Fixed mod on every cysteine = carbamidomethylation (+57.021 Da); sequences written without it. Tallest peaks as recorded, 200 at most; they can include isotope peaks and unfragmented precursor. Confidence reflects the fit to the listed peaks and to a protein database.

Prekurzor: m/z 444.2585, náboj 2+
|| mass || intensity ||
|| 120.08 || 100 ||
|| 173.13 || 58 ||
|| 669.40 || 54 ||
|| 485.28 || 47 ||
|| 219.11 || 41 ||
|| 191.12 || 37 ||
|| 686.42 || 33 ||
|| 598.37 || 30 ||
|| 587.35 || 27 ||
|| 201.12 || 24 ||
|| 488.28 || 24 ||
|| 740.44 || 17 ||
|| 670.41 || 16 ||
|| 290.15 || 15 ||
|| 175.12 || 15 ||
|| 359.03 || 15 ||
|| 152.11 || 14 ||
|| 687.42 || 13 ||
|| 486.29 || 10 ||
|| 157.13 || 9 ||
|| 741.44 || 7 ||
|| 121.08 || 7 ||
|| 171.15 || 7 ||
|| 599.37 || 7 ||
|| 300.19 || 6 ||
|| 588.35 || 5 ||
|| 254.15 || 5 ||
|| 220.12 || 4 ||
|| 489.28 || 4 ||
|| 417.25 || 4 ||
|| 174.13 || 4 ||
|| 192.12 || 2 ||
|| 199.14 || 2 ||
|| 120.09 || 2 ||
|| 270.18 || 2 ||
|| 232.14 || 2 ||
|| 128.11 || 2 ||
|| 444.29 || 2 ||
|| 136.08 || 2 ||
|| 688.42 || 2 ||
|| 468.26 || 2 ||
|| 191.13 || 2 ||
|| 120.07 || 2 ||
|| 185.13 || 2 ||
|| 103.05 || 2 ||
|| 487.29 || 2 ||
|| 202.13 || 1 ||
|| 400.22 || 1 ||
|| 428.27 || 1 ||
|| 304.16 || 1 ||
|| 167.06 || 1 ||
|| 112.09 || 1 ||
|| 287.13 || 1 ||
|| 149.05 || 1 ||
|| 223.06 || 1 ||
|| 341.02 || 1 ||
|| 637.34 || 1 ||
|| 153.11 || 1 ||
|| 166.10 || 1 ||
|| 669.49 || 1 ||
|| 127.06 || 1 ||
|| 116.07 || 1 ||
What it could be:
1) FAALGK(cr)GR [confident]
Modified residues: crotonylation on K6; Matched intensity: 61%; Bonds covered: 7 of 7; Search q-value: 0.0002; Source protein: 2,3-bisphosphoglycerate-independent phosphoglycerate mutase (gpmI, Q8XDE9); Position in protein: 173-180; Species: Escherichia coli
Interpreted peaks: F immonium = 120.08 | y6 = 669.40 | y4 = 485.28 | b2 = 219.11 | a2 = 191.12 | y5 = 598.37 | y7 = 740.44 | y6 iso1 = 670.41 | b3 = 290.15 | y1 = 175.12 | y4 iso1 = 486.29 | internal-AL-CO = 157.13 | y7 iso1 = 741.44 | F immonium iso1 = 121.08 | y5 iso1 = 599.37 | internal-GK(cr) = 254.15 | b2 iso1 = 220.12 | a2 iso1 = 192.12 | y2 = 232.14 | y4-NH3 = 468.26 | internal-AL = 185.13 | y4 iso2 = 487.29 | y3 = 428.27 | R-NH3 immonium = 112.09
Likely also present: SIVVAIER/2 at m/z 443.77, with b2 = 201.12 | b3 = 300.19 | y2 = 304.16 | y3 = 417.25 | y4 = 488.28 | y5 = 587.35 | y6 = 686.42

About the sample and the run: The sample under study is from Escherichia coli. The study asks whether lysine crotonylation occurs in Escherichia coli and how the crotonyltransferase YjgM affects polymyxin resistance through crotonylation of PmrA. Crotonylated peptides were enriched from whole-cell protein digests and analysed by LC-MS/MS. Only one wild-type run is deposited here. Whole-cell protein digested with trypsin; crotonyl-lysine peptides enriched with anti-crotonyl resin; nanoLC on a 15 cm C18 column with a 40 min gradient; NSI Q Exactive Plus MS/MS. Sample details: material: whole-cell protein; genotype: wild type; extract: crotonyl-lysine peptide enrichment. Proteins were cut into peptides with trypsin. Method used for fragmentation: HCD.